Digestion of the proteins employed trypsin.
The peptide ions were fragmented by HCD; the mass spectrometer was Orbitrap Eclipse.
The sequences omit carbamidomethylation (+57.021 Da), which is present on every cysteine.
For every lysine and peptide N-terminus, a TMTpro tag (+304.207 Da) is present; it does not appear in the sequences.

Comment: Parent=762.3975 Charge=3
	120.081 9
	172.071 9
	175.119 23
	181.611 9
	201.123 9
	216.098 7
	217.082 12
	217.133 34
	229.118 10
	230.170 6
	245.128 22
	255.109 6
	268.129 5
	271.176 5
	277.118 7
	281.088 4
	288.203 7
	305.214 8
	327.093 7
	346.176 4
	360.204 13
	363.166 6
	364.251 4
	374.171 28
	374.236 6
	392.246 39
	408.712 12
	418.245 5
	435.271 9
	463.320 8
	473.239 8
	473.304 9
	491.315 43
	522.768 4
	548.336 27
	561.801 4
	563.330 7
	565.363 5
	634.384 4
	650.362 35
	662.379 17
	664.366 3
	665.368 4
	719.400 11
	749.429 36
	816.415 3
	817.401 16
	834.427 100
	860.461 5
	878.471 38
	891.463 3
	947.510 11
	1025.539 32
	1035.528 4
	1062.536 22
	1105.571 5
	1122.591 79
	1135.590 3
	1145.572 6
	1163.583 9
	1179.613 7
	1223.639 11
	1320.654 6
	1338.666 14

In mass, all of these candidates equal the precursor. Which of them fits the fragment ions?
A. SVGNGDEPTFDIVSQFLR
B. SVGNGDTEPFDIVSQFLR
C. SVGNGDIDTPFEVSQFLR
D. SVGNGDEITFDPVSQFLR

C, peptide SVGNGDIDTPFEVSQFLR.

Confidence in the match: near certain
Explained peaks: y1 (175.119), y2 (288.203), y3 (435.271), y4 (563.330), y5 (650.362), y6 (749.429), y7 (878.471), y8 (1025.539), y9 (1122.591), y9(2+) (561.801), y10 (1223.639), y11 (1338.666), b1 (392.246), b2 (491.315), b3 (548.336), b4 (662.379), b5 (719.400), b6 (834.427), b7 (947.510), b8 (1062.536), b9 (1163.583), y2-NH3 (271.176), y3-NH3 (418.245), y7-H2O (860.461), y9-NH3 (1105.571), y11-H2O (1320.654), b2-H2O (473.304), b6-H2O (816.415), b6-NH3 (817.401), b9-H2O (1145.572), a1 (364.251), a2 (463.320), a4 (634.384), a9 (1135.590), internal GN (172.071), internal DI-CO (201.123), internal SQ (216.098), internal DT (217.082), internal PF-CO (217.133), internal DI (229.118), internal PF (245.128), internal FE (277.118), internal TPF (346.176), internal SQF (363.166), internal PFE (374.171), internal PFEV (473.239), F immonium (120.081), whole tag (305.214)